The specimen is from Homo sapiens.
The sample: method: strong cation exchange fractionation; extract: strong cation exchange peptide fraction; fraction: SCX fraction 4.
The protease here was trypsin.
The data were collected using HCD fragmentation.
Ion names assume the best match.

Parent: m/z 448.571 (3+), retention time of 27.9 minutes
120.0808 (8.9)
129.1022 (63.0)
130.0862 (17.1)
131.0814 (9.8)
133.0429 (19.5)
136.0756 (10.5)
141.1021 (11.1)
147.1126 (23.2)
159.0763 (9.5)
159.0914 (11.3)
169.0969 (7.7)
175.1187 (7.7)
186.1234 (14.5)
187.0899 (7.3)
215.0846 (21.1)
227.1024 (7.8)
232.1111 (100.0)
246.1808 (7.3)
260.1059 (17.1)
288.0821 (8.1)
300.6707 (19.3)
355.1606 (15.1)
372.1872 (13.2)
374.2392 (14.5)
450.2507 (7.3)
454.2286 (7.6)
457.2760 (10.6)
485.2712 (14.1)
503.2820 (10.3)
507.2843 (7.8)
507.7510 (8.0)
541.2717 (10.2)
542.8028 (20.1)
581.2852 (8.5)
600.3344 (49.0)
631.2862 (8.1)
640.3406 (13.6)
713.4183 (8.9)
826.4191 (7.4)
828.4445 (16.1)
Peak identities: 129.1022 -> y1-H2O+, 130.0862 -> y1-NH3+, 133.0429 -> a1+, 147.1126 -> y1+, 186.1234 -> GK internal, 227.1024 -> PE internal, 232.1111 -> a2+, 246.1808 -> y2+, 260.1059 -> b2+, 300.6707 -> y6++, 355.1606 -> PEGA internal, 372.1872 -> AGKD internal, 374.2392 -> y4+, 454.2286 -> PEGAV internal, 485.2712 -> y5-H2O+, 503.2820 -> y5+, 507.2843 -> y10++, 542.8028 -> y11++, 600.3344 -> y6+, 631.2862 -> b6+, 713.4183 -> y7+, 828.4445 -> y8+
Likeliest peptide: C(+57.02)VAGKDLPEGAVK (very strong, 99%)
Monoisotopic mass: 1342.6915 Da
Intensity explained: 73%
Protein: Stalled ribosome sensor GCN1 (GCN1, Q92616)
Species: Homo sapiens